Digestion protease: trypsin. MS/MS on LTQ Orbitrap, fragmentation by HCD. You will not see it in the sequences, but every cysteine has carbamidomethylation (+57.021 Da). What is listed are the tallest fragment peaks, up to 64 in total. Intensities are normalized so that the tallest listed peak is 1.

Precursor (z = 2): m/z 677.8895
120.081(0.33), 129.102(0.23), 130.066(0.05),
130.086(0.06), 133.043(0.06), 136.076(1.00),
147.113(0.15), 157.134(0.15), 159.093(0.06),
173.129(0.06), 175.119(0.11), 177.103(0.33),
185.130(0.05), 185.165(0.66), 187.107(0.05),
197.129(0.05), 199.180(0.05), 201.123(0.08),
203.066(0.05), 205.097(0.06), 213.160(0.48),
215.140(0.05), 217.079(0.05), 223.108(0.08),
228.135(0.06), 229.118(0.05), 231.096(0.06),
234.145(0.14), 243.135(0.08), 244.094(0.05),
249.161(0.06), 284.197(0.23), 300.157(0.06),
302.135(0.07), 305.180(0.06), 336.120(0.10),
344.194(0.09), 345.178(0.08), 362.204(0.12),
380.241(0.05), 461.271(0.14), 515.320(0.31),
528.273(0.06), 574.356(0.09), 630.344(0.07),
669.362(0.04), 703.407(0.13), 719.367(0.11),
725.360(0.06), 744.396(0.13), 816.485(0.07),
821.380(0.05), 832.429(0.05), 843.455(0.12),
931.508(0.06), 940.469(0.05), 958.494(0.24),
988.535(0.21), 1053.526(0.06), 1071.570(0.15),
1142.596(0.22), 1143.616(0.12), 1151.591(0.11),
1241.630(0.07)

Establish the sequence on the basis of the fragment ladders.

Precursor: m/z 677.8895; charge: 2+; neutral mass: 1353.764 Da.

Start at 19.018 (water plus a proton) and follow the y series from the C-terminus:
y1 147.113: +128.095 = K
y2 234.145: +87.032 = S
y3 305.180: +71.035 = A
y5 515.320: +210.140 = a gap that could be L/I + P
y6 630.344: +115.024 = D
y7 744.396: +114.052 = N
y8 843.455: +99.059 = V
y9 958.494: +115.039 = D
y10 1071.570: +113.076 = L/I
y11 1142.596: +71.026 = A
From the last y ion up to MH+: 212.18 = an unresolved gap

Stepping through the b ions from the N-terminus, beginning from a proton (1.007):
b2 213.160: +212.153 = a gap that could be L/I + V
b3 284.197: +71.037 = A

Putting the steps together: (212.153 Da)ALDVND(210.140 Da)ASK. This is not a full sequence. Mass does not tell L from I, so L stands for either.

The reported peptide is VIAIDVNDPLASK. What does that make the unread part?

The gap of 212.153 is VI, calculated 212.152.
The gap of 210.140 is PL, calculated 210.137.
Whole peptide: calculated 1353.750 Da, measured 1353.764.

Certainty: secure
Fragment assignments: 185.165: a2, 213.160: b2, 515.320: y5, 958.494: y9, 284.197: b3, 129.102: y1-H2O, 1142.596: y11, 1071.570: y10, 147.113: y1, 234.145: y2, 744.396: y7, 843.455: y8, 630.344: y6, 305.180: y3, 300.157: internal-AID, 130.086: y1-NH3, 940.469: y9-H2O, 669.362: parent-NH3++